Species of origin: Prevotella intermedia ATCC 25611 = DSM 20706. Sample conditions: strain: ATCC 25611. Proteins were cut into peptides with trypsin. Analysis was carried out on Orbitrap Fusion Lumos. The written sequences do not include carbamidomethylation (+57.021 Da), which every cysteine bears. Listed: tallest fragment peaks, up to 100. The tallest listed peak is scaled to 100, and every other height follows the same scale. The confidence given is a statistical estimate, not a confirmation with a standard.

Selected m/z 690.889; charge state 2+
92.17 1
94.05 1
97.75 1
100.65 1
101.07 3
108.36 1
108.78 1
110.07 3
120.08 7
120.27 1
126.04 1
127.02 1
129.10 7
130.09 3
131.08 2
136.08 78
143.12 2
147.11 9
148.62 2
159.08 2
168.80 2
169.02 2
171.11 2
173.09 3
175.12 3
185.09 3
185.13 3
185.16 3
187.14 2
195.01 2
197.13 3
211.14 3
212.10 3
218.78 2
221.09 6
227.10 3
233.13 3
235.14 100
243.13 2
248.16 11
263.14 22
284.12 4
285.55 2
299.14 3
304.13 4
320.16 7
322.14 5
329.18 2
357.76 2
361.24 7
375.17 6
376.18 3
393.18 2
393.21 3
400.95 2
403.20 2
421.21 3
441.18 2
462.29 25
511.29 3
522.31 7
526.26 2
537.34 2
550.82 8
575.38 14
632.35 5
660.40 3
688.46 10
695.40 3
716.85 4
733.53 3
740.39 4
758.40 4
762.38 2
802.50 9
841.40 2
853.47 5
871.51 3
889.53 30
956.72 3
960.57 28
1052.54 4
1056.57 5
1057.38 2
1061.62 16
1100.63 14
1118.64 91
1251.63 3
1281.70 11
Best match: VYGTASNLLTLTK (50%); or VYGTASNILTLTK (50%)
Leucine and isoleucine cannot be told apart here.
Precursor neutral mass: 1379.763 Da
Assigned peaks, assuming the first: 129.10: y1-H2O, 130.09: y1-NH3, 131.08: int. GT-CO, 136.08: immonium Y, 147.11: y1, 159.08: int. GT, 173.09: int. TA, 221.09: int. YG, 235.14: a2, 248.16: y2, 263.14: b2, 304.13: int. YGT-H2O, 320.16: b3, 322.14: int. YGT, 361.24: y3, 393.18: int. YGTA, 393.21: a4, 403.20: b4-H2O, 421.21: b4, 462.29: y4, 522.31: y10-H2O++, 550.82: y11-H2O++, 575.38: y5, 632.35: y12-H2O++, 688.46: y6, 802.50: y7, 889.53: y8, 960.57: y9, 1061.62: y10, 1100.63: y11-H2O, 1118.64: y11, 1281.70: y12